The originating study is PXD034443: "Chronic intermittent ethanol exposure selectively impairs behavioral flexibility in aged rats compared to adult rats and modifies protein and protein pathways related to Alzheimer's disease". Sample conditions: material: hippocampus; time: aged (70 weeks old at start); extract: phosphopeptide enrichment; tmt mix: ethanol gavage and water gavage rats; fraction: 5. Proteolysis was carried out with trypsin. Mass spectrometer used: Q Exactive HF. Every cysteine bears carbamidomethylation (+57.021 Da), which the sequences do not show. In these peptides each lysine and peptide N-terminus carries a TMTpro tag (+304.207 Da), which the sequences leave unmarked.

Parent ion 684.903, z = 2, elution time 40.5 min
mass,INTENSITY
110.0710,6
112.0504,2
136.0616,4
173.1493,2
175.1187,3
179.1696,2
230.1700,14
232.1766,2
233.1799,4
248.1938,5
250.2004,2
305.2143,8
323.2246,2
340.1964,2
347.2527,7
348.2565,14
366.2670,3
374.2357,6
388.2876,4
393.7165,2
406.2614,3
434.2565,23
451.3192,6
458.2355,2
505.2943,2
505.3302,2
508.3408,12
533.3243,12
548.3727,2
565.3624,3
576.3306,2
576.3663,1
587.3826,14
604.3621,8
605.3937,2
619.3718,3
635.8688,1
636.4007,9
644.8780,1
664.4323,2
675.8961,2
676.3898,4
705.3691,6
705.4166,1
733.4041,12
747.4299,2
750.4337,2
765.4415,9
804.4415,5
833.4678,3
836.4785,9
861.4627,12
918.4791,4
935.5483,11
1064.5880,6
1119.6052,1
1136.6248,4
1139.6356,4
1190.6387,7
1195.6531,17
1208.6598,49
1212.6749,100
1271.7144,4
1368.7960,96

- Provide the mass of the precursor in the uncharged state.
  The calculation (m/z − 1.00728) × 2 returns 1367.791 Da.

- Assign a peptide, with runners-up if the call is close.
  EVAEQGK
Match probability: 99%

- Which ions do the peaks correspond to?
  451.32 [y1], 508.34 [y2], 636.40 [y3], 765.44 [y4], 836.48 [y5], 935.55 [y6], 434.26 [b1], 533.32 [b2], 604.36 [b3], 733.40 [b4], 861.46 [b5], 918.48 [b6], 619.37 [y3-17], 747.43 [y4-18], 406.26 [a1], 505.33 [a2], 576.37 [a3], 833.47 [a5], 675.90 [p-18(2+)], 676.39 [p-17(2+)], 1368.80 [p], 305.21 [intact tag]

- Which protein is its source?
  Disks large homolog 4 (Dlg4, P31016), residues 618 to 624 (other genes whose proteins hold it: 2).

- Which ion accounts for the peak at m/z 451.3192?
  You are looking at y1 at m/z 451.3192, which corresponds to the last residue (K), charge 1+.

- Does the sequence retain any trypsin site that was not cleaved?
  Missed sites: 0.

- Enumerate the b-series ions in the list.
  b1, b2, b3, b4, b5 and b6.